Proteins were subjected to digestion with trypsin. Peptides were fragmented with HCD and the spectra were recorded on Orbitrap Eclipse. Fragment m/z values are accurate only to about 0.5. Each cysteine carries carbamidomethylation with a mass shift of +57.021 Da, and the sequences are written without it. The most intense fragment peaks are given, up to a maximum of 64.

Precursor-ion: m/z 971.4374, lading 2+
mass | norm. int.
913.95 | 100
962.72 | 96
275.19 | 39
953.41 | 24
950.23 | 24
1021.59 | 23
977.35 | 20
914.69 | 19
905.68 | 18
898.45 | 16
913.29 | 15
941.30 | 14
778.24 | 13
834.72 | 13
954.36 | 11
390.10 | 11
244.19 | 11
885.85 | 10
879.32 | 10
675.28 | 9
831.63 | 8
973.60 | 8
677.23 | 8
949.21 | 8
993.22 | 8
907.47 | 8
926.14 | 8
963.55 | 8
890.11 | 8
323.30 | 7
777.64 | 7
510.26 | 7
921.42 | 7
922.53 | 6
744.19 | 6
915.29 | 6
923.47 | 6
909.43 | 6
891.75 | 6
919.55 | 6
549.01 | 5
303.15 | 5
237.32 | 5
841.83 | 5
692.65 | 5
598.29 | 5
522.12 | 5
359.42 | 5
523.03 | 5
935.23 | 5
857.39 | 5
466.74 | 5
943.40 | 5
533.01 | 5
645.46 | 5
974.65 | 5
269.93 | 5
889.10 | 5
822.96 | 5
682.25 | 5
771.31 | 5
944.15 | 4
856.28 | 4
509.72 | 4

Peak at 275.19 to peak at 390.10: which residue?
A difference of 114.91 is observed; it matches aspartate (D), residue mass 115.03.

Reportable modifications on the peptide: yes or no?
No modification to report.

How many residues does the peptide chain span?
Its length is 17 residues.

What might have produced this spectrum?
1) YREEEATAAEDTADDKK 99%

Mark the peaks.
y2 = 275.19, b2-NH3 = 303.15, y3 = 390.10, y6 = 677.23, b6 = 778.24, b7 = 879.32, b16(2+) = 898.45, y8 = 921.42, b8 = 950.23, precursor-H2O(2+) = 962.72, b9 = 1021.59

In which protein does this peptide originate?
Beta-catenin-like protein 1 (Ctnnbl1, Q9CWL8), residues 41 to 57.

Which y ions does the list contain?
y2, y3, y6 and y8.

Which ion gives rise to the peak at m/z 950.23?
m/z 950.23 = b8; the first 8 residues (YREEEATA), charge 1+.